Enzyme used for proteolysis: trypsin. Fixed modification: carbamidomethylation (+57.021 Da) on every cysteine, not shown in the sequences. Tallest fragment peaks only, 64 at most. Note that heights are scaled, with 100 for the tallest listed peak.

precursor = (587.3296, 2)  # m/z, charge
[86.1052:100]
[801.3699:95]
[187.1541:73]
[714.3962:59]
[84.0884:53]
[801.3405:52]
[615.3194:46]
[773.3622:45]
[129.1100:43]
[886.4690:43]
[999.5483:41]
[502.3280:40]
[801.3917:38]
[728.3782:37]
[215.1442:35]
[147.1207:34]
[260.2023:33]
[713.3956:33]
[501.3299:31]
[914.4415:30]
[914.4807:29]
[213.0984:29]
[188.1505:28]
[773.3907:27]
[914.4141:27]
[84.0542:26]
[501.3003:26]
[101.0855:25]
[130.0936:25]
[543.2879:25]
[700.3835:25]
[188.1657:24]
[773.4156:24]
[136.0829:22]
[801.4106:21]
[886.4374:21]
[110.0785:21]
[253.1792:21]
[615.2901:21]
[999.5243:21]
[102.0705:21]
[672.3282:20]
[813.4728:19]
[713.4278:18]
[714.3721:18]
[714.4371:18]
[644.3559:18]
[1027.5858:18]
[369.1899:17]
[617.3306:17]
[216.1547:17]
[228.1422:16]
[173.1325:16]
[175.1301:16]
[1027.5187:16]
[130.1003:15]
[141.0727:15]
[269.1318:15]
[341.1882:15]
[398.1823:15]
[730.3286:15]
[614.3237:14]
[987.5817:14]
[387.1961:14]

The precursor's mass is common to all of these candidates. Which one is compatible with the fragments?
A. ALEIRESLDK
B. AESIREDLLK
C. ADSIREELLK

C - ADSIREELLK.

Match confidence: 99%
Peaks accounted for:
260.2023,y2
502.3280,y4
987.5817,y8
387.1961,b4
543.2879,b5
672.3282,b6
801.3699,b7
914.4415,b8
1027.5187,b9
614.3237,y5-NH3
369.1899,b4-H2O
886.4690,a8
999.5483,a9
129.1100,Imm-R